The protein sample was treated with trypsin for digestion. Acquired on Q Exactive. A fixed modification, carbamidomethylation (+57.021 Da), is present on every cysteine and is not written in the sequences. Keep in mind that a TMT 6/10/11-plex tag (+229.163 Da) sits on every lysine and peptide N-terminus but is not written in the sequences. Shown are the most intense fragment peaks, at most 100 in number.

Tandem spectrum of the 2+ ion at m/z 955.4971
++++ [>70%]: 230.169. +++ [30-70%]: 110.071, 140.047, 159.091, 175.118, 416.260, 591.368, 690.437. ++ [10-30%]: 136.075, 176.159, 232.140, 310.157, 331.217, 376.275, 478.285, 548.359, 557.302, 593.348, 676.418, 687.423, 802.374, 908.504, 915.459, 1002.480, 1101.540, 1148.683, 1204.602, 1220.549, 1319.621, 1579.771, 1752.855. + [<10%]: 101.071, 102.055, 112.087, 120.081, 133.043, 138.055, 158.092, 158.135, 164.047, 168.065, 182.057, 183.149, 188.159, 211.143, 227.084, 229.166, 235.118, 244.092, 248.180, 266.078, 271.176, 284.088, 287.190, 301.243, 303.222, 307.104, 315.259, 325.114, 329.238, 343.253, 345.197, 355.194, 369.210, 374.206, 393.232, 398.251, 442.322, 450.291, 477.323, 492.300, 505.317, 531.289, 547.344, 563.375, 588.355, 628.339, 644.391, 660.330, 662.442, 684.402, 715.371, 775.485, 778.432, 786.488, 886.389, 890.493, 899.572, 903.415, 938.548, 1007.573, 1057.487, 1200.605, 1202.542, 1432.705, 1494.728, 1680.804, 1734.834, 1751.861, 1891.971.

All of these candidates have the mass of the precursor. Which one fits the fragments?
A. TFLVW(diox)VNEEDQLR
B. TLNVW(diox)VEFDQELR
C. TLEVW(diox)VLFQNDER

Select A (TFLVW(diox)VNEEDQLR).

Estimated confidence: high, 90%
Annotation: 101.071 (imm(Q)); 102.055 (imm(E)); 112.087 (imm(R-NH3)); 120.081 (imm(F)); 158.092 (y1-NH3+); 159.091 (imm(W)); 175.118 (y1+); 230.169 (tag ion); 271.176 (y2-NH3+); 303.222 (a1+); 331.217 (b1+); 398.251 (y3-H2O+); 416.260 (y3+); 450.291 (a2+); 478.285 (b2+); 531.289 (y4+); 563.375 (a3+); 591.368 (b3+); 660.330 (y5+); 662.442 (a4+); 690.437 (b4+); 886.389 (y7-NH3+); 890.493 (b5-H2O+); 903.415 (y7+); 908.504 (b5+); 1002.480 (y8+); 1007.573 (b6+); 1202.542 (y9-H2O+); 1220.549 (y9+); 1319.621 (y10+); 1432.705 (y11+); 1494.728 (b10+); 1579.771 (y12+)